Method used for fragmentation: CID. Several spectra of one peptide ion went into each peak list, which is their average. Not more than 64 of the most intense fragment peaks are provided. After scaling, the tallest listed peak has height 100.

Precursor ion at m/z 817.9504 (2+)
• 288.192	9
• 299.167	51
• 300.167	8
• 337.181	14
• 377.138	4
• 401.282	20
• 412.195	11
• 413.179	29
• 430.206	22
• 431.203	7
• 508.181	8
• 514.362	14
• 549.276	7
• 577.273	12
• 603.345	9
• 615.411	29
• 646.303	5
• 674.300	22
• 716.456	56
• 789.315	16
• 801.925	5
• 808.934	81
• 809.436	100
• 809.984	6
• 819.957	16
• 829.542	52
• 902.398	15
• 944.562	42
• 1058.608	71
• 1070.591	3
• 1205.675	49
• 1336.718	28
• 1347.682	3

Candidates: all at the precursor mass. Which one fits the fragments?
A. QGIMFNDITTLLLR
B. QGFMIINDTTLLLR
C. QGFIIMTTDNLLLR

Candidate A. Count the b and y ions that match: 14 for A, 8 for B and 4 for C.

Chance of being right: 0.99
Peak assignments: b3 (299.167) | b3 13C (300.167) | internal FND (377.138) | y3 (401.282) | b4-H2O (412.195) | b4-NH3 (413.179) | b4 (430.206) | internal DITT (431.203) | internal MFND (508.181) | y4 (514.362) | a5 (549.276) | b5 (577.273) | y10++ (603.345) | y5 (615.411) | y6 (716.456) | b7-NH3 (789.315) | prec-H2O++ (808.934) | prec-NH3++ (809.436) | y7 (829.542) | b8-NH3 (902.398) | y8 (944.562) | y9 (1058.608) | y10 (1205.675) | y11 (1336.718) | b12 (1347.682)